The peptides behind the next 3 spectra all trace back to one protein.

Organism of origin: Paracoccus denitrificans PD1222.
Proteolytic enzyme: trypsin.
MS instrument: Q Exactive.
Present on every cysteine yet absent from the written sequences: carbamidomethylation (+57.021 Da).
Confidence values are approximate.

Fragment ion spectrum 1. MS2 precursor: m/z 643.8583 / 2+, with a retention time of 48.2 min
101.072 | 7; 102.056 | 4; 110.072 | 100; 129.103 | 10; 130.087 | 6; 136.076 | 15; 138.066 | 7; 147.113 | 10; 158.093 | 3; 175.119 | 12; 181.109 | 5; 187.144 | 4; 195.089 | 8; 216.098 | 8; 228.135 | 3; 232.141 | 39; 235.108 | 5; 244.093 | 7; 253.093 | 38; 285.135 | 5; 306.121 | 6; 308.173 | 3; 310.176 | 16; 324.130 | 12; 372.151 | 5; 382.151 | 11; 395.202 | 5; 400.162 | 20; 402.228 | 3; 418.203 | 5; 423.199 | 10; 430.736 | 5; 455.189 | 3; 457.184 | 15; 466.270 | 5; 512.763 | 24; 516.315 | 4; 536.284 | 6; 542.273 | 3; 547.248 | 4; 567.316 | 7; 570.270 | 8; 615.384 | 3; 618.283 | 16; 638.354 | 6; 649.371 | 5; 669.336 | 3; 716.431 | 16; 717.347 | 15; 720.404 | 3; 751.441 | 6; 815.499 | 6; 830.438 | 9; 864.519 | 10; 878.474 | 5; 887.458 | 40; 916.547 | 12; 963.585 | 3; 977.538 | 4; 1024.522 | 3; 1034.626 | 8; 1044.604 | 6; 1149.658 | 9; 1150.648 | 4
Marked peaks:
147.113  y1+ +K
310.176  y2+ +Y
466.270  y4+ +GV
567.316  y5+ +T
638.354  y6+ +A
751.441  y7+ +I
864.519  y8+ +L
963.585  y9+ +V
1034.626  y10+ +A
1149.658  y11+ +D
253.093  b2+ +HD
324.130  b3+ +A
423.199  b4+ +V
536.284  b5+ +L
649.371  b6+ +I
720.404  b7+ +A
878.474  b9+ +TG
977.538  b10+ +V
129.103  y1-H2O+
130.087  y1-NH3+
306.121  b3-H2O+
402.228  b8-H2O++
430.736  b9-H2O++
395.202  a4+
110.072  imm. H
136.076  imm. Y
Peptide matches:
1. HDAVLIATGVYK: 99%
Probable co-eluting peptide: DFHGLVAEADGR (2+, m/z 643.81): y1+ 175.119, y2+ 232.141, b3+ 400.162, y4+ 418.203, b4+ 457.184, y5+ 547.248, b5+ 570.270, y6+ 618.283, b6+ 669.336, y8+ 830.438, y9+ 887.458, y10+ 1024.522

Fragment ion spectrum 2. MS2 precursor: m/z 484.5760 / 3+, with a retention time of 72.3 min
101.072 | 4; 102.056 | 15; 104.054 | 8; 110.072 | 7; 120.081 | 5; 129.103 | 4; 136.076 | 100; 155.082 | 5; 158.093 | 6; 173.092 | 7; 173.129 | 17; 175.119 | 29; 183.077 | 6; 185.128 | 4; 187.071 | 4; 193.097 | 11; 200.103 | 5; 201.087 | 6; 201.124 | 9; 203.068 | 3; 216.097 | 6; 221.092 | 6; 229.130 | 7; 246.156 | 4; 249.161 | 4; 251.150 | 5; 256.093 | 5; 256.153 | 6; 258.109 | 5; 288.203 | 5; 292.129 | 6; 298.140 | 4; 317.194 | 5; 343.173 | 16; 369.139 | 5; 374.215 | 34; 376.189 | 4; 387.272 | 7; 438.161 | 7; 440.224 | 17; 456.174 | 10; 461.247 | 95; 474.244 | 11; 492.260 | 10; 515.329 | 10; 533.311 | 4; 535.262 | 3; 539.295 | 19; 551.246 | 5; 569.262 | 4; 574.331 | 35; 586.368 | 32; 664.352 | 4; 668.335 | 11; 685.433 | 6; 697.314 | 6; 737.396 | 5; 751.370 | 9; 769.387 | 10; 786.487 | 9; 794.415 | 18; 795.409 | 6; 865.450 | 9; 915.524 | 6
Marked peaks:
175.119  y1+ +R
246.156  y2+ +A
317.194  y3+ +A
374.215  y4+ +G
461.247  y5+ +S
574.331  y6+ +L
737.396  y7+ +Y
794.415  y8+ +G
865.450  y9+ +A
201.087  b2+ +EA
158.093  y1-NH3+
229.130  y2-NH3+
183.077  b2-H2O+
369.139  b4-H2O+
456.174  b5-H2O+
569.262  b6-H2O+
697.314  b8-H2O+
102.056  a1+
173.092  a2+
173.129  int SI-CO
185.128  int IA
187.071  int AD
193.097  int GY-CO
200.103  int GAA
201.124  int SI
203.068  int DS
216.097  int SGA
221.092  int GY
258.109  int AAD
292.129  int AGY
136.076  imm. Y
Peptide matches:
1. EAADSIAGYLSGAAR: 99%
Probable co-eluting peptide: RADPVETVAQVLR (3+, m/z 485.28): y2+ 288.203, b3+ 343.173, y3+ 387.272, b4+ 440.224, y4+ 515.329, b5+ 539.295, y5+ 586.368, b6+ 668.335, y6+ 685.433, b7+ 769.387, y7+ 786.487, y8+ 915.524

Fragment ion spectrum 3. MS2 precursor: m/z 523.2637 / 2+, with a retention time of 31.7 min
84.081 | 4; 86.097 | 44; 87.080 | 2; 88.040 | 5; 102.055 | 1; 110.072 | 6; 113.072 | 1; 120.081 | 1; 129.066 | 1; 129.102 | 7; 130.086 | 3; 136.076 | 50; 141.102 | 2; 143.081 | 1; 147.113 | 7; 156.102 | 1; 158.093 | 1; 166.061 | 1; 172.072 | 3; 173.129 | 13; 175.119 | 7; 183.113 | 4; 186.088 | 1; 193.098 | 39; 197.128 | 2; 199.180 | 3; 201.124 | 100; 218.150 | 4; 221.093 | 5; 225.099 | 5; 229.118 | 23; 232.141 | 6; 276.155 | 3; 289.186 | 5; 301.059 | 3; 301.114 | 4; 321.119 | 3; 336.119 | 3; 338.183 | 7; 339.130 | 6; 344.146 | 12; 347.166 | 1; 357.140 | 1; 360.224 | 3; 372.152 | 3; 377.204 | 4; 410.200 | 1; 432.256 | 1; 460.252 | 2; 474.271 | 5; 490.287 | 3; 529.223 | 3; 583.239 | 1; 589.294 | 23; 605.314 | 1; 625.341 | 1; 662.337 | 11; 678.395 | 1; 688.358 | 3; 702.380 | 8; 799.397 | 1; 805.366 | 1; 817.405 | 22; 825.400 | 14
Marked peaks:
147.113  y1+ +K
218.150  y2+ +A
289.186  y3+ +A
360.224  y4+ +A
474.271  y5+ +N
589.294  y6+ +D
702.380  y7+ +I
817.405  y8+ +D
229.118  b2+ +DL
344.146  b3+ +D
129.102  y1-H2O+
130.086  y1-NH3+
799.397  y8-H2O+
88.040  a1+
201.124  a2+
143.081  int AA
158.093  int NA-CO
186.088  int NA
301.114  int DNA
372.152  int DNAA
84.081  imm. K-NH3
86.097  imm. L/I
Peptide matches:
1. DLDIDNAAAK: 99%
Probable co-eluting peptide: GYYGDLTEK (2+, m/z 523.25): b2+ 221.093, y2+ 276.155, y3+ 377.204, y4+ 490.287, y5+ 605.314, y6+ 662.337, y7+ 825.400

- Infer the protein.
  Glutamate synthase (NADPH) small subunit (Pden_0490, A1AZA8).

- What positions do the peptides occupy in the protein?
  HDAVLIATGVYK (234-245), DLDIDNAAAK (248-257), EAADSIAGYLSGAAR (479-493).

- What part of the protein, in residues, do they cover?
  The peptides include 37 of the 497 residues of the protein (7%).